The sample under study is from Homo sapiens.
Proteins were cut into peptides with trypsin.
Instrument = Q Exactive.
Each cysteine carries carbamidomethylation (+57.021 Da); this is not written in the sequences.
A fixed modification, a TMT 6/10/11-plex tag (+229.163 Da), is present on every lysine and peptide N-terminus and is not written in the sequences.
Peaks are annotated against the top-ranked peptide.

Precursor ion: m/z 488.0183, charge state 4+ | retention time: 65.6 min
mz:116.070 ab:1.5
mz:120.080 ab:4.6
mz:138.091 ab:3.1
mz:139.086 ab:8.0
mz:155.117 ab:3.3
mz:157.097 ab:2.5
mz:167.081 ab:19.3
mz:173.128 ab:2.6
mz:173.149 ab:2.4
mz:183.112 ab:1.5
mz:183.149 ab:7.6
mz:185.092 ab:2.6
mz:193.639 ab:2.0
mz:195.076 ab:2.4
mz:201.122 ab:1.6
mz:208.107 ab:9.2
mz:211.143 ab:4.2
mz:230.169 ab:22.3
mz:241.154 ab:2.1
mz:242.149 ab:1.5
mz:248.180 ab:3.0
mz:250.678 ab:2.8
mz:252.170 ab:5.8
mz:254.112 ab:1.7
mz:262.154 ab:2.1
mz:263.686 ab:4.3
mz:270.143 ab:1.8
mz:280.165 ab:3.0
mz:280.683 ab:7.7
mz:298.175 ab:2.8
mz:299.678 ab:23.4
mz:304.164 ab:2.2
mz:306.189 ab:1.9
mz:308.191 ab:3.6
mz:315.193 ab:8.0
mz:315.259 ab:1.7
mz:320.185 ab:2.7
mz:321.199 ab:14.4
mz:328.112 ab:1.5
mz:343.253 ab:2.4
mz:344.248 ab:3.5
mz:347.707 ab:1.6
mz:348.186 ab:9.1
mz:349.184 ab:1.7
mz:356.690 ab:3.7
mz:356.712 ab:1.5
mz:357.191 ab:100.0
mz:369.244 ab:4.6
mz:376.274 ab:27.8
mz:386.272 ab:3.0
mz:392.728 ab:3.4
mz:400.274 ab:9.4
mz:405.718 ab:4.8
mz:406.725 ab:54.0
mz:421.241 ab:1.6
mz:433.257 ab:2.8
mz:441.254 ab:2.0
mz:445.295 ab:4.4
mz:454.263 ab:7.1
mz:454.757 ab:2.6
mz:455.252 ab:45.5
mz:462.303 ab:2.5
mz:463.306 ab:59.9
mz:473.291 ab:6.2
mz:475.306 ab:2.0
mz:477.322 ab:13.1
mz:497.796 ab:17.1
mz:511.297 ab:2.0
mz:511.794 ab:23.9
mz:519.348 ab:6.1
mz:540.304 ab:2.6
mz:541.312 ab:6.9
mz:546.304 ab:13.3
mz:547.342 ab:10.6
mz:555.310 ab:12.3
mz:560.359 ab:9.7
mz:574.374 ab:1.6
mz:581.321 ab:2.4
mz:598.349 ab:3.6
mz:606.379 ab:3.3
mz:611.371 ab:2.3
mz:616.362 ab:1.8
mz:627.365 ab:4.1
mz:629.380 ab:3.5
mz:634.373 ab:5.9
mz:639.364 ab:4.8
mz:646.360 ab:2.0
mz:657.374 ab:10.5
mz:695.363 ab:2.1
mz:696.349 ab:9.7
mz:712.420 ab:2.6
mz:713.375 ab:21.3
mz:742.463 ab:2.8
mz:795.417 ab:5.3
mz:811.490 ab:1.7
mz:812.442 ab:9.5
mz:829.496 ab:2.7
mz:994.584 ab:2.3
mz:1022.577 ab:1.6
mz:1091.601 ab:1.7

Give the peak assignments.
376.274 -> y1 +K | 463.306 -> y2 +S | 560.359 -> y3 +P | 280.683 -> y3²⁺ | 386.272 -> b1 +R | 193.639 -> b1²⁺ | 598.349 -> b3 +PD | 299.678 -> b3²⁺ | 713.375 -> b4 +D | 357.191 -> b4²⁺ | 812.442 -> b5 +V | 406.725 -> b5²⁺ | 455.252 -> b6²⁺ +P | 1022.577 -> b7 +L | 511.794 -> b7²⁺ | 555.310 -> b8²⁺ +S | 445.295 -> y2-H2O | 629.380 -> y4-H3PO4 | 315.193 -> y4-H3PO4²⁺ | 742.463 -> y5-H3PO4 | 829.496 -> y6-H3PO4 | 627.365 -> y10-H3PO4²⁺ | 581.321 -> b3-NH3 | 696.349 -> b4-NH3 | 348.186 -> b4-H2O²⁺ | 795.417 -> b5-NH3 | 1091.601 -> b8-H2O | 546.304 -> b8-H2O²⁺ | 646.360 -> b10-H3PO4²⁺ | 994.584 -> a7 | 157.097 -> int(PS-CO) | 167.081 -> int(PS-H2O) | 173.128 -> int(LS-CO) | 183.112 -> int(LS-H2O) | 183.149 -> int(PL-CO) | 185.092 -> int(PS) | 201.122 -> int(LS) | 211.143 -> int(PL) | 280.165 -> int(PLS-H2O) | 298.175 -> int(PLS) | 328.112 -> int(PDD) | 230.169 -> intact tag

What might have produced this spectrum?
RPDDVPLSLS(+79.97)PSK
Posterior probability: 95%

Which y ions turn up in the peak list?
y1, y2 and y3.